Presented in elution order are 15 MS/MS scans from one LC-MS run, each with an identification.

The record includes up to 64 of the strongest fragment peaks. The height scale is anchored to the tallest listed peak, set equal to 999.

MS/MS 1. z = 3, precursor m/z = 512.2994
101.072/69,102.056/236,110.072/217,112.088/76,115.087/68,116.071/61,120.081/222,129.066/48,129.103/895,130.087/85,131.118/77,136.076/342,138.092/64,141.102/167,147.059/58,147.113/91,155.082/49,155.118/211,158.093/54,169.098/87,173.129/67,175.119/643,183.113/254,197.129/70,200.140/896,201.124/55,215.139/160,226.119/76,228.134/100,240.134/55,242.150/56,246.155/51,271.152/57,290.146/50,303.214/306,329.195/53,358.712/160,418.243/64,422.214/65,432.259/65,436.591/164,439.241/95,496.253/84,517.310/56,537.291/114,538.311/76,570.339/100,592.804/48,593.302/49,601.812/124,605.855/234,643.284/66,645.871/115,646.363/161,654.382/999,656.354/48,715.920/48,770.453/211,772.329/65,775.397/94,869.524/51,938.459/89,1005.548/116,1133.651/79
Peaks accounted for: y_1 at 175.119; y_2 at 303.214; y_3 at 432.259; y_7 at 770.453; y_8 at 869.524; y_10++ at 570.339; y_11++ at 605.855; y_12++ at 654.382; y_12+++ at 436.591; b_2 at 228.134; y_1-NH3 at 158.093; y_12-NH3++ at 645.871; a_2 at 200.140; int(PAG) at 226.119; int(AGL) at 242.150; int(PANR) at 439.241; int(PANRV) at 538.311; immonium E at 102.056; immonium R-NH3 at 112.088
Best candidate: NLPANRVPAGLEKR (secure, 99%)
Mods: none
Monoisotopic mass: 1533.8740 Da
Explained intensity: 47%
Cleavages seen: 8 of 13

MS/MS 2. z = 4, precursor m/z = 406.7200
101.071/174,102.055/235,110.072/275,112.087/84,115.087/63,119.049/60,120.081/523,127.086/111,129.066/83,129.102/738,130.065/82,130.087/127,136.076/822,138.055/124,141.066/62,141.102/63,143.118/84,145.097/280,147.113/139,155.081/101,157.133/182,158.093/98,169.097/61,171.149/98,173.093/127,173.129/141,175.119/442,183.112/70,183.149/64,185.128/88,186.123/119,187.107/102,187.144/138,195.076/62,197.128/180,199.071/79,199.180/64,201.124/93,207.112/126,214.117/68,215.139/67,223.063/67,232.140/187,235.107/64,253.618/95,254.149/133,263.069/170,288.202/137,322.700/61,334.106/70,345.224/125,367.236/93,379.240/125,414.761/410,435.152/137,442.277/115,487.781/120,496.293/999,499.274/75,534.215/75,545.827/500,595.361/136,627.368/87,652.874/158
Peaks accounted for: y_1 at 175.119; y_2 at 232.140; y_5++ at 322.700; y_6++ at 379.240; y_7++ at 414.761; y_8++ at 496.293; y_9++ at 545.827; y_10++ at 595.361; y_11++ at 652.874; b_2 at 173.093; b_4 at 435.152; y_1-NH3 at 158.093; y_4-NH3 at 499.274; y_5-NH3 at 627.368; y_8-NH3++ at 487.781; b_2-H2O at 155.081; a_2 at 145.097; int(AL-CO) at 157.133; int(AL) at 185.128; int(YA-CO) at 207.112; int(YA) at 235.107; int(M(ox)D) at 263.069; int(AM(ox)D) at 334.106; immonium Q at 101.071; immonium R-NH3 at 112.087; immonium Y at 136.076
Best candidate: TAM(ox)DVVYALKRQGR (secure, 99%)
Mods: oxidation on M3
Monoisotopic mass: 1622.8563 Da
Explained intensity: 54%
Cleavages seen: 10 of 13
Protein match: Histone H4 (H4C1, P62805)
Location: 83-96

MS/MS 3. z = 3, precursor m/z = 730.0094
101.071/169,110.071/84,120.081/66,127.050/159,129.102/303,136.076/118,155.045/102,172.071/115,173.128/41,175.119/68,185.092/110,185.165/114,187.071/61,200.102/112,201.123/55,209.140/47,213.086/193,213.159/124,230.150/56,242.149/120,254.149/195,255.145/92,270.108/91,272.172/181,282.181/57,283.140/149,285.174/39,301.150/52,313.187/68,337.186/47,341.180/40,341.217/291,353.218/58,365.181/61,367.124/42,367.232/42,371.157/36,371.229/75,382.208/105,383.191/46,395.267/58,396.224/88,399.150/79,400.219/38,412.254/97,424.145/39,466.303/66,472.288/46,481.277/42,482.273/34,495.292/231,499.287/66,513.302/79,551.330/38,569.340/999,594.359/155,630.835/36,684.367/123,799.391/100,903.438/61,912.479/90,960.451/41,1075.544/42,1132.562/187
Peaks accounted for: y_1 at 175.119; y_2 at 272.172; y_4 at 472.288; y_5 at 569.340; y_5++ at 285.174; y_6 at 684.367; y_7 at 799.391; y_8 at 912.479; y_9 at 1075.544; y_10 at 1132.562; y_11++ at 630.835; y_18++ at 960.451; b_2 at 172.071; y_2-NH3 at 255.145; y_5-H2O at 551.330; b_2-NH3 at 155.045; b_4-NH3 at 367.124; b_5-NH3 at 424.145; int(PDG) at 270.108; int(PDGE) at 399.150; immonium Y at 136.076
Best candidate: GNPDGEGEATKGYLDDPTVPR (secure, 99%)
Mods: none
Monoisotopic mass: 2187.0080 Da
Explained intensity: 39%
Cleavages seen: 12 of 20
Protein match: Glucose-6-phosphate 1-dehydrogenase (G6PD, P11413)
Location: 310-330

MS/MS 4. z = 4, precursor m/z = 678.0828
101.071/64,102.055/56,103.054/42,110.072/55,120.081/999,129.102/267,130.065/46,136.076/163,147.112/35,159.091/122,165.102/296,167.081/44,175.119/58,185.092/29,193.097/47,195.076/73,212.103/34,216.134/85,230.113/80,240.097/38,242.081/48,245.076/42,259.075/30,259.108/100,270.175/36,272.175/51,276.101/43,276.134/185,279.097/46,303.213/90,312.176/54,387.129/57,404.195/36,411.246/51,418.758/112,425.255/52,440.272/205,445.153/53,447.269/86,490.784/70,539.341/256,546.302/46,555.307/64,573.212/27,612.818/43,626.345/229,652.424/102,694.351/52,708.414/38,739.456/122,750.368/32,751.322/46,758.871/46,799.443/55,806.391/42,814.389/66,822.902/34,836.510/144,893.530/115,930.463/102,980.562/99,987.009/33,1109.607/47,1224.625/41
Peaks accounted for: y_1 at 147.112; y_2 at 303.213; y_3 at 440.272; y_4 at 539.341; y_4++ at 270.175; y_5 at 652.424; y_6 at 739.456; y_7 at 836.510; y_7++ at 418.758; y_8 at 893.530; y_8++ at 447.269; y_9 at 980.562; y_9++ at 490.784; y_10 at 1109.607; y_10++ at 555.307; y_11 at 1224.625; y_11++ at 612.818; y_12++ at 694.351; y_13++ at 758.871; y_14++ at 822.902; y_16++ at 930.463; y_17++ at 987.009; b_2 at 276.134; b_3 at 404.195; y_1-H2O at 129.102; y_10-H2O++ at 546.302; y_14-NH3++ at 814.389; b_2-NH3 at 259.108; int(PS-H2O) at 167.081; int(PS) at 185.092; int(SK) at 216.134; int(DE) at 245.076; int(QM(ox)) at 276.101; int(YD) at 279.097; immonium Q at 101.071; immonium E at 102.055; immonium H at 110.072; immonium F at 120.081; immonium Y at 136.076; immonium W at 159.091
Best candidate: FQQM(ox)WISKQEYDESGPSIVHRK (secure, 99%)
Mods: oxidation on M4
Monoisotopic mass: 2708.3017 Da
Explained intensity: 74%
Cleavages seen: 18 of 21

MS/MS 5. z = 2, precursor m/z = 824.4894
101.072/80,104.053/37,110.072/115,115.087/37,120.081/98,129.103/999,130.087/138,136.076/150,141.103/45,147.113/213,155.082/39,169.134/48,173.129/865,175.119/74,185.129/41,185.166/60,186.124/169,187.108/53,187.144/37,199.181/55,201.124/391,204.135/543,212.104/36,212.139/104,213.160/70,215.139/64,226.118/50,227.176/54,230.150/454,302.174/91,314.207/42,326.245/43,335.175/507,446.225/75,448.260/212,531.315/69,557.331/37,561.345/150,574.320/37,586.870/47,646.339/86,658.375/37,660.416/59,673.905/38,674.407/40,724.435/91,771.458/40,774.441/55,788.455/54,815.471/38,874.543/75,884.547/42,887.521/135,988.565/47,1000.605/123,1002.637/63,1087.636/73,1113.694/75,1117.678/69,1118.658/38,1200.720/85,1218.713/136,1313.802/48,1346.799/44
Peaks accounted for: y_1 at 147.113; y_2 at 204.135; y_3 at 335.175; y_4 at 448.260; y_5 at 561.345; y_6 at 660.416; y_8 at 874.543; y_9 at 1002.637; y_10 at 1117.678; y_11 at 1218.713; y_12 at 1346.799; y_12++ at 673.905; y_13++ at 724.435; b_2 at 201.124; b_3 at 302.174; b_5 at 531.315; b_6 at 646.339; b_7 at 774.441; b_9 at 988.565; b_10 at 1087.636; b_11 at 1200.720; b_12 at 1313.802; y_1-H2O at 129.103; y_1-NH3 at 130.087; y_2-H2O at 186.124; y_2-NH3 at 187.108; a_2 at 173.129; int(LV-CO) at 185.166; int(TL-CO) at 187.144; int(LL-CO) at 199.181; int(TK-H2O) at 212.139; int(LV) at 213.160; int(TL) at 215.139; int(LL) at 227.176; int(TK) at 230.150; int(TLV) at 314.207; int(LVL) at 326.245; int(TKTD) at 446.225; immonium M at 104.053; y_12++ isotope at 674.407
Best candidate: TVTKTDKTLVLLMGK (secure, 99%)
Mods: none
Monoisotopic mass: 1646.9641 Da
Explained intensity: 81%
Cleavages seen: 12 of 14
Protein match: Profilin-1 (PFN1, P07737)
Location: 102-116

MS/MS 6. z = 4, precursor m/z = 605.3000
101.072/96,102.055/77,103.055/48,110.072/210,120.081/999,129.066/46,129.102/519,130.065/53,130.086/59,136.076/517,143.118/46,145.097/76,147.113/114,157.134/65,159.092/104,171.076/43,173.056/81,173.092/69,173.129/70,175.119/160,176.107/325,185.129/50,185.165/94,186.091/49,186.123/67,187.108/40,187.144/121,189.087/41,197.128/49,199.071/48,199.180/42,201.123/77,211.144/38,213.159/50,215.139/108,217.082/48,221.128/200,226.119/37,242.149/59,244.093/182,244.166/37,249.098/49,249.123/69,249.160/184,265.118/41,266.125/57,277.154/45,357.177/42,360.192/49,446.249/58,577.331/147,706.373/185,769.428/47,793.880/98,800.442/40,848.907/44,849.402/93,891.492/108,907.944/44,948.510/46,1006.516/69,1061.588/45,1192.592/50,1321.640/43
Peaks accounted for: y_1 at 175.119; y_5 at 577.331; y_6 at 706.373; y_8 at 891.492; y_8++ at 446.249; y_9 at 1006.516; y_10 at 1192.592; y_11 at 1321.640; y_13++ at 793.880; b_2 at 249.123; y_3-H2O++ at 186.123; y_14-H2O++ at 848.907; y_14-NH3++ at 849.402; a_2 at 221.128; int(GAL) at 242.149; int(DGA) at 244.093; int(DGAL) at 357.177; immonium Q at 101.072; immonium E at 102.055; immonium H at 110.072; immonium F at 120.081; immonium W at 159.092
Best candidate: FTDGALVQHQEWDGKESTITR (probable, 90%)
Mods: none
Monoisotopic mass: 2417.1612 Da
Explained intensity: 46%
Cleavages seen: 9 of 20

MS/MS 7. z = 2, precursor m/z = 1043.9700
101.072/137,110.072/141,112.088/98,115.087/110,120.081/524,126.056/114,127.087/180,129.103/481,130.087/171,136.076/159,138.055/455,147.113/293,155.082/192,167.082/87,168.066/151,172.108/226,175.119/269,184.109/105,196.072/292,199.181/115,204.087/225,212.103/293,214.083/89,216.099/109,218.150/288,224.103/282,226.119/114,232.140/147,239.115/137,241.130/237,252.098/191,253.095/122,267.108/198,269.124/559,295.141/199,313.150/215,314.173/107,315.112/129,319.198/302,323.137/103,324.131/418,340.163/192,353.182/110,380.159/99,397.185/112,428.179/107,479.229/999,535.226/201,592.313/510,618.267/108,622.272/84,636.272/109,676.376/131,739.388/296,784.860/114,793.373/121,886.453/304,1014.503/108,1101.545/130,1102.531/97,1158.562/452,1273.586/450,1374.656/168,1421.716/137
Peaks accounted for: y_1 at 147.113; y_2 at 218.150; y_3 at 319.198; y_4 at 479.229; y_5 at 592.313; y_6 at 739.388; y_7 at 886.453; y_8 at 1014.503; y_9 at 1101.545; y_10 at 1158.562; y_1-H2O at 129.103; y_1-NH3 at 130.087; int(AGP) at 226.119; int(GPN) at 269.124; int(PNT-H2O) at 295.141; int(PNT) at 313.150; int(NAGP) at 340.163; immonium Q at 101.072; immonium F at 120.081
Best candidate: (ac)-M(ox)ANAGPNTNGSQFFIC(cam)TAK (secure, 99%)
Mods: acetylation on the N-terminus, oxidation on M1 and carbamidomethylation on C16
Monoisotopic mass: 2085.9248 Da
Explained intensity: 45%
Cleavages seen: 10 of 18

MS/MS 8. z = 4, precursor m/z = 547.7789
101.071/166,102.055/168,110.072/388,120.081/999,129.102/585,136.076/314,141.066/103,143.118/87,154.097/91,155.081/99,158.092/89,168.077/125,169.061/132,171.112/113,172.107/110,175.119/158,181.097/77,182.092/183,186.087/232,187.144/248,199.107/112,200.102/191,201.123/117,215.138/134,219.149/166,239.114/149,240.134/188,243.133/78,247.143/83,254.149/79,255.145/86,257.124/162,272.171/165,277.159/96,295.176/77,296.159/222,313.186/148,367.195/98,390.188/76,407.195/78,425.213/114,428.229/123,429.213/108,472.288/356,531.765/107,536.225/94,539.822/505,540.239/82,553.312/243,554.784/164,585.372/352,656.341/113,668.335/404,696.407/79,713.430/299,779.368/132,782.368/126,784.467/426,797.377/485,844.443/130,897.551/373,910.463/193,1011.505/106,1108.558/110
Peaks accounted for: y_4 at 553.312; y_4++ at 277.159; y_5 at 668.335; y_6 at 797.377; y_7 at 910.463; y_8 at 1011.505; y_9 at 1108.558; y_9++ at 554.784; b_2 at 186.087; y_1-H2O at 129.102; y_6-H2O at 779.368; y_6-H2O++ at 390.188; b_2-H2O at 168.077; b_2-NH3 at 169.061; b_4-H2O at 428.229; b_4-NH3 at 429.213; b_6-H2O at 656.341; b_9-H2O++ at 531.765; a_1 at 101.071; a_2 at 158.092; int(KYD) at 407.195; immonium E at 102.055; immonium F at 120.081; immonium Y at 136.076
Best candidate: QGIFVEKYDPTIEDSYRK (probable, 90%)
Mods: none
Monoisotopic mass: 2187.0848 Da
Explained intensity: 44%
Cleavages seen: 7 of 17

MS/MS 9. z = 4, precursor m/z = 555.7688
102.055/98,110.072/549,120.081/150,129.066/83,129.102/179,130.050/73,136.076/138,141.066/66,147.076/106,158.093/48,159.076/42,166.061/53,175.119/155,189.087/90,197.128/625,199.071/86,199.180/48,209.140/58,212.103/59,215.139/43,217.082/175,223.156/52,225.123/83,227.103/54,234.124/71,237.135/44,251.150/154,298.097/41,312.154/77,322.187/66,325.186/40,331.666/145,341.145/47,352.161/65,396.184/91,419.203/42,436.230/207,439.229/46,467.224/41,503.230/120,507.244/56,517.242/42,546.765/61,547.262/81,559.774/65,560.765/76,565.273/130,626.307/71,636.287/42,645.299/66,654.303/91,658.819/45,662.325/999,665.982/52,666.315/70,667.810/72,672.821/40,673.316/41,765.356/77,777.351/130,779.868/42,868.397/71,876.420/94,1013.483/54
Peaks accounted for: y_1 at 175.119; y_2 at 322.187; y_3 at 436.230; y_4 at 565.273; y_5 at 662.325; y_5++ at 331.666; y_6 at 777.351; y_7 at 876.420; y_8 at 1013.483; y_8++ at 507.244; y_12++ at 765.356; y_16+++ at 665.982; b_2 at 225.123; b_3 at 312.154; b_11++ at 672.821; b_13++ at 779.868; y_1-NH3 at 158.093; y_3-NH3 at 419.203; y_4-H2O at 547.262; y_5-NH3 at 645.299; a_2 at 197.128; int(SE-CO) at 189.087; int(SE-H2O) at 199.071; int(HV-CO) at 209.140; int(SE) at 217.082; int(LH-CO) at 223.156; int(PE) at 227.103; int(HV) at 237.135; int(LH) at 251.150; int(HC(cam)) at 298.097; int(PEN) at 341.145; int(HVD) at 352.161; int(SELH) at 467.224; int(C(cam)DKL) at 517.242; immonium E at 102.055; immonium H at 110.072; immonium F at 120.081; y_16+++ isotope at 666.315
Best candidate: (pyro)-QLSELHC(cam)DKLHVDPENFR (secure, 99%)
Mods: cyclisation to pyroglutamate on the N-terminus and carbamidomethylation on C7
Monoisotopic mass: 2219.0430 Da
Explained intensity: 73%
Cleavages seen: 11 of 17
Protein match: Hemoglobin subunit delta (HBD, P02042)
Location: 88-105

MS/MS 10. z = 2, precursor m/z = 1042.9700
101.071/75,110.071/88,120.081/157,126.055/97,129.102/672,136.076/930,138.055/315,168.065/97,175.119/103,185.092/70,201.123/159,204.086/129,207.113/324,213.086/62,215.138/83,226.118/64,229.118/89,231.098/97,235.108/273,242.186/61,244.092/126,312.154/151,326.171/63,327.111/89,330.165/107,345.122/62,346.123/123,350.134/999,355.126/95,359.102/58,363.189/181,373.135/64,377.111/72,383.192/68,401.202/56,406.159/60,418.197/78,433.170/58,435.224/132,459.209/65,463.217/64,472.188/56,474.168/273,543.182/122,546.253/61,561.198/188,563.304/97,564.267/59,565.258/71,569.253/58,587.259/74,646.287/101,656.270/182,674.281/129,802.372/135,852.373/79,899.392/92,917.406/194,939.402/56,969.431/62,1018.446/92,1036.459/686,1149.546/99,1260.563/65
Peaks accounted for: y_3 at 363.189; y_5 at 563.304; y_7 at 852.373; y_8 at 939.402; y_9 at 1036.459; y_10 at 1149.546; b_2 at 235.108; b_3 at 350.134; b_4 at 463.217; b_5 at 564.267; y_9-H2O at 1018.446; b_5-H2O at 546.253; b_16-NH3++ at 917.406; a_2 at 207.113; a_4 at 435.224; int(PS) at 185.092; int(SL) at 201.123; int(TE-H2O) at 213.086; int(LT) at 215.138; int(DL) at 229.118; int(TE) at 231.098; int(LK) at 242.186; int(DQ) at 244.092; int(DLT-H2O) at 312.154; int(PSC(cam)-H2O) at 327.111; int(DLT) at 330.165; int(PSC(cam)) at 345.122; int(TED) at 346.123; int(EDQ-H2O) at 355.126; int(SC(cam)E-H2O) at 359.102; int(EDQ) at 373.135; int(SC(cam)E) at 377.111; int(ADLT) at 401.202; int(DLTE) at 459.209; int(PSC(cam)E) at 474.168; int(PSC(cam)ES) at 561.198; int(PSC(cam)ESL) at 674.281; immonium Q at 101.071; immonium Y at 136.076
Best candidate: YADLTEDQLPSC(cam)ESLKDT (secure, 99%)
Mods: carbamidomethylation on C12
Monoisotopic mass: 2083.9256 Da
Explained intensity: 69%
Cleavages seen: 10 of 17
Protein match: Phosphoglycerate mutase 1 (PGAM1, P18669)
Location: 142-159

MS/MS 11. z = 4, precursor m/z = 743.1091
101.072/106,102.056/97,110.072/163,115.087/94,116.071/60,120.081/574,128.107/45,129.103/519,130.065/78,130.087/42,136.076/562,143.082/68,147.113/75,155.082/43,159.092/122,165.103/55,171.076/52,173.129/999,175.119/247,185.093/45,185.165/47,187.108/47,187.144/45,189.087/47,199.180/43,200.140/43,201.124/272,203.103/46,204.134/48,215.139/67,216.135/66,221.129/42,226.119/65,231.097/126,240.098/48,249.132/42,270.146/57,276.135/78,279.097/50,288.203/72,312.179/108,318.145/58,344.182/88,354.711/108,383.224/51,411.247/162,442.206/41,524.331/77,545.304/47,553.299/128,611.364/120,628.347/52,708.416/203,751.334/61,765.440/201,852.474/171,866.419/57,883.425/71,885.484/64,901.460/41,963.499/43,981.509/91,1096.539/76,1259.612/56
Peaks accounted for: y_1 at 175.119; y_2 at 312.179; y_3 at 411.247; y_4 at 524.331; y_5 at 611.364; y_6 at 708.416; y_6++ at 354.711; y_7 at 765.440; y_7++ at 383.224; y_8 at 852.474; y_9 at 981.509; y_10 at 1096.539; y_11 at 1259.612; y_15++ at 866.419; b_2 at 201.124; y_9-H2O at 963.499; b_3-H2O at 270.146; a_2 at 173.129; int(GP) at 155.082; int(ST-H2O) at 171.076; int(PS) at 185.093; int(ST) at 189.087; int(SK) at 216.135; int(FQ) at 276.135; int(YD) at 279.097; immonium Q at 101.072; immonium E at 102.056; immonium H at 110.072; immonium F at 120.081; immonium Y at 136.076; immonium W at 159.092
Best candidate: SLSTFQQM(ox)WISKQEYDESGPSIVHR (secure, 98%)
Mods: oxidation on M8
Monoisotopic mass: 2968.4025 Da
Explained intensity: 67%
Cleavages seen: 13 of 24

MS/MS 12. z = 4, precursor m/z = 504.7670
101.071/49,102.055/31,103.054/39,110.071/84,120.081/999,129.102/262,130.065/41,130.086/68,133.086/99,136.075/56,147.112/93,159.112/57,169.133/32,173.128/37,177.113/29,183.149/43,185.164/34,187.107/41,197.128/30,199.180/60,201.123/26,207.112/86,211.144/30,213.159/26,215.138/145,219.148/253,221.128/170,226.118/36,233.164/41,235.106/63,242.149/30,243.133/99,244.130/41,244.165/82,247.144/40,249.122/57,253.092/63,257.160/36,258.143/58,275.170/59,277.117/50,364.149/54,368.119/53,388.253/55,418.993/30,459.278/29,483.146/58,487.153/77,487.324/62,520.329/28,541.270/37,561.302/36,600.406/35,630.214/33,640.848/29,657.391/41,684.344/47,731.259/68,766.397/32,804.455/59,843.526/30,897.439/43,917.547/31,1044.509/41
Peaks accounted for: y_1 at 147.112; y_2 at 275.170; y_3 at 388.253; y_4 at 487.324; y_4++ at 244.165; y_5 at 600.406; y_7 at 843.526; y_9++ at 520.329; b_2 at 247.144; y_1-H2O at 129.102; y_1-NH3 at 130.086; y_2-H2O at 257.160; y_2-NH3 at 258.143; a_2 at 219.148; int(PV-CO) at 169.133; int(VT-CO) at 173.128; int(IV-CO) at 185.164; int(PV) at 197.128; int(VT) at 201.123; int(IV) at 213.159; int(TF-CO) at 221.128; int(LQ) at 242.149; int(DK) at 244.130; int(TF) at 249.122; int(DH) at 253.092; int(TFD) at 364.149; int(DDH) at 368.119; int(DDHD) at 483.146; immonium Q at 101.071; immonium H at 110.071; immonium F at 120.081
Best candidate: FVTFDDHDPVDKIVLQK (secure, 99%)
Mods: none
Monoisotopic mass: 2015.0364 Da
Explained intensity: 64%
Cleavages seen: 8 of 16
Protein match: Heterogeneous nuclear ribonucleoproteins A2/B1 (HNRNPA2B1, P22626)
Location: 157-173

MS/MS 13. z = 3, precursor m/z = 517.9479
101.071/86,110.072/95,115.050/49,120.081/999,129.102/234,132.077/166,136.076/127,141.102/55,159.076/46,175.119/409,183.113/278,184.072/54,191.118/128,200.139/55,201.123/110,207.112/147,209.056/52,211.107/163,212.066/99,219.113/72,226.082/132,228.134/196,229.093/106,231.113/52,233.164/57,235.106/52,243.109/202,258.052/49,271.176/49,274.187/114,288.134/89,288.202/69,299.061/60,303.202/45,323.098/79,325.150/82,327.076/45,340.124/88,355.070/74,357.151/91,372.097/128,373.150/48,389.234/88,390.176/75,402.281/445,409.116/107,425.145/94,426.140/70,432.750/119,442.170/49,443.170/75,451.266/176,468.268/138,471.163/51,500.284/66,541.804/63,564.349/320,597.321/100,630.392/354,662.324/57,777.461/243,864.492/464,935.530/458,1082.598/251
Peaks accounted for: y_1 at 175.119; y_2 at 274.187; y_3 at 402.281; y_5 at 630.392; y_6 at 777.461; y_6++ at 389.234; y_7 at 864.492; y_7++ at 432.750; y_8 at 935.530; y_8++ at 468.268; y_9 at 1082.598; y_9++ at 541.804; b_2 at 228.134; y_4-NH3 at 500.284; y_10-NH3++ at 597.321; b_2-NH3 at 211.107; b_3-NH3 at 325.150; a_2 at 200.139; int(AS) at 159.076; int(FA-CO) at 191.118; int(SF-CO) at 207.112; int(FA) at 219.113; int(NN) at 229.093; int(SF) at 235.106; int(NQ) at 243.109; int(NNQ) at 357.151; int(NQF) at 390.176; immonium Q at 101.071; immonium F at 120.081
Best candidate: LNNQFASFIDKVR (secure, 99%)
Mods: none
Monoisotopic mass: 1550.8205 Da
Explained intensity: 63%
Cleavages seen: 9 of 12

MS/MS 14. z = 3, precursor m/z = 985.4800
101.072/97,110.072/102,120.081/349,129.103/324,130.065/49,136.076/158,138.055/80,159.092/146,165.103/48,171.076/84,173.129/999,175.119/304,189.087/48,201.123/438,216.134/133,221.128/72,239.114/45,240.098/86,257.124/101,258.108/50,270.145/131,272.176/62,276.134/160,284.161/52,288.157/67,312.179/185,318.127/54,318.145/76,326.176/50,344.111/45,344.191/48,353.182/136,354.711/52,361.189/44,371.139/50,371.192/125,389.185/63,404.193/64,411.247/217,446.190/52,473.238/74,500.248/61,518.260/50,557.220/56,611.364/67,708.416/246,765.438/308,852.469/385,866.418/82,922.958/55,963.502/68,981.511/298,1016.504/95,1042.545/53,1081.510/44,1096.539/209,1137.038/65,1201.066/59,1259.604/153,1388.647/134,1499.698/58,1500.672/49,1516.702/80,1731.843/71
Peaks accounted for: y_1 at 175.119; y_2 at 312.179; y_3 at 411.247; y_5 at 611.364; y_6 at 708.416; y_6++ at 354.711; y_7 at 765.438; y_8 at 852.469; y_9 at 981.511; y_10 at 1096.539; y_11 at 1259.604; y_12 at 1388.647; y_13 at 1516.702; y_15 at 1731.843; y_15++ at 866.418; y_16++ at 922.958; b_2 at 201.123; b_3 at 288.157; y_9-H2O at 963.502; y_19-NH3++ at 1137.038; y_20-NH3++ at 1201.066; b_3-H2O at 270.145; b_4-H2O at 371.192; b_5-H2O at 518.260; a_2 at 173.129; int(ST-H2O) at 171.076; int(ST) at 189.087; int(SK) at 216.134; int(QE-H2O) at 240.098; int(QQ) at 257.124; int(QE) at 258.108; int(FQ) at 276.134; int(MW) at 318.127; int(SKQ) at 344.191; int(FQQ) at 404.193; int(SKQE) at 473.238; immonium Q at 101.072; immonium H at 110.072; immonium F at 120.081; immonium Y at 136.076; immonium W at 159.092
Best candidate: SLSTFQQMWISKQEYDESGPSIVHR isolated at M+1 (probable, 90%)
Mods: none
Monoisotopic mass: 2952.4076 Da
Explained intensity: 80%
Cleavages seen: 16 of 24

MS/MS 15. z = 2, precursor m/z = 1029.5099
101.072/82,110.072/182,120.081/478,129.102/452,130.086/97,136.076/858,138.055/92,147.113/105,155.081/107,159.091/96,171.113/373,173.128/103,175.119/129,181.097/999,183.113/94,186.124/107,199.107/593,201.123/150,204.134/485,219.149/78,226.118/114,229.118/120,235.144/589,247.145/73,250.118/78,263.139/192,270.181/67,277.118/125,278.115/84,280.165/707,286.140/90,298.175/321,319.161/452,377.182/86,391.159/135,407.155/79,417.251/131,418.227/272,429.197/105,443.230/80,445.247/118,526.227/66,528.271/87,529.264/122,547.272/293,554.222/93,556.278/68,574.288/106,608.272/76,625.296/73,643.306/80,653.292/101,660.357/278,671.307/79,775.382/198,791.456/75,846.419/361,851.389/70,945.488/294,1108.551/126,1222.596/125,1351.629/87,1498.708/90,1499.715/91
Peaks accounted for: y_1 at 147.113; y_2 at 204.134; y_3 at 319.161; y_4 at 418.227; y_5 at 547.272; y_6 at 660.357; y_7 at 775.382; y_8 at 846.419; y_9 at 945.488; y_10 at 1108.551; y_11 at 1222.596; y_12 at 1351.629; y_13 at 1498.708; b_2 at 263.139; y_1-H2O at 129.102; y_1-NH3 at 130.086; y_2-H2O at 186.124; y_5-H2O at 529.264; b_4-H2O at 443.230; a_2 at 235.144; int(VA) at 171.113; int(TV-CO) at 173.128; int(PT-H2O) at 181.097; int(TV-H2O) at 183.113; int(PT) at 199.107; int(TV) at 201.123; int(VF-CO) at 219.149; int(DI) at 229.118; int(VF) at 247.145; int(NY-CO) at 250.118; int(FE) at 277.118; int(NY) at 278.115; int(VPT-H2O) at 280.165; int(VAD) at 286.140; int(VPT) at 298.175; int(NYV) at 377.182; int(FEN) at 391.159; int(ENY) at 407.155; int(ADIE) at 429.197; int(PTVF) at 445.247; int(FENY) at 554.222; int(PTVFE) at 574.288; immonium F at 120.081; immonium Y at 136.076; y_13 isotope at 1499.715
Best candidate: YVPTVFENYVADIEVDGK (secure, 99%)
Mods: none
Monoisotopic mass: 2056.9993 Da
Explained intensity: 86%
Cleavages seen: 14 of 17

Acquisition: In terms of species, the sample is from Homo sapiens. Fragmentation = HCD.